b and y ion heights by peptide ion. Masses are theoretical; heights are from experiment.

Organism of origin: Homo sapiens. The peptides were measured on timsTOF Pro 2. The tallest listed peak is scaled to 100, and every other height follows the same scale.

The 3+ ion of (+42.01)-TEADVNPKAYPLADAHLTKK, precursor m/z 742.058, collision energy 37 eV
1341.668 : 45 b12
1327.737 : 43 y12
1256.700 : 11 y11
1131.532 : 37 b10
1093.636 : 58 y10
996.584 : 40 y9
976.534 : 68 y18++
968.468 : 24 b9
941.015 : 48 y17++
883.502 : 54 y16++
883.500 : 64 y8
833.967 : 29 y15++
812.462 : 22 y7
776.946 : 61 y14++
697.436 : 21 y6
628.854 : 67 y11++
626.398 : 20 y5
566.269 : 10 b10++
558.241 : 10 b5
547.322 : 13 y10++
489.340 : 10 y4
484.738 : 24 b9++
459.172 : 14 b4
442.253 : 100 y8++
376.255 : 45 y3
349.221 : 55 y6++
344.145 : 59 b3
275.208 : 90 y2
273.108 : 26 b2

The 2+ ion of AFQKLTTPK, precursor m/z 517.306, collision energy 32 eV
962.567 : 23 y8
815.499 : 69 y7
687.440 : 59 y6
588.350 : 13 b5
559.345 : 93 y5
446.261 : 41 y4
347.171 : 44 b3
345.213 : 100 y3
244.166 : 97 y2

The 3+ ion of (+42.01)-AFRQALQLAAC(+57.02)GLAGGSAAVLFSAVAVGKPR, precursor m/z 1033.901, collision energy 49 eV
1657.938 : 31 y18
1586.901 : 31 y17
1570.816 : 29 b15
1529.880 : 57 y16
1513.794 : 15 b14
1472.858 : 29 y15
1442.757 : 32 b13
1385.826 : 31 y14
1329.673 : 74 b12
1314.789 : 14 y13
1272.673 : 15 b26++
1272.652 : 33 b11
1243.752 : 40 y12
1186.149 : 51 y25++
1144.684 : 51 y11
1112.621 : 67 b10
1108.586 : 32 b22++
1065.578 : 62 y23++
1041.584 : 31 b9
1031.600 : 100 y10
994.541 : 18 y21++
970.547 : 38 b8
928.975 : 68 b19++
884.531 : 89 y9
857.463 : 61 b7
793.954 : 31 y17++
785.912 : 61 b15++
765.444 : 14 y16++
757.401 : 29 b14++
736.933 : 74 y15++
729.404 : 49 b6
726.462 : 31 y7
721.882 : 32 b13++
693.417 : 18 y14++
665.340 : 64 b12++
657.898 : 62 y13++
636.830 : 14 b11++
627.394 : 68 y6
622.380 : 57 y12++
616.320 : 33 b5
572.846 : 44 y11++
556.814 : 42 b10++
556.357 : 99 y5
545.283 : 36 b4
521.296 : 67 b9++
516.303 : 83 y10++
485.777 : 31 b8++
457.288 : 79 y4
429.235 : 75 b7++
400.267 : 15 y3
399.253 : 97 y8++
272.172 : 78 y2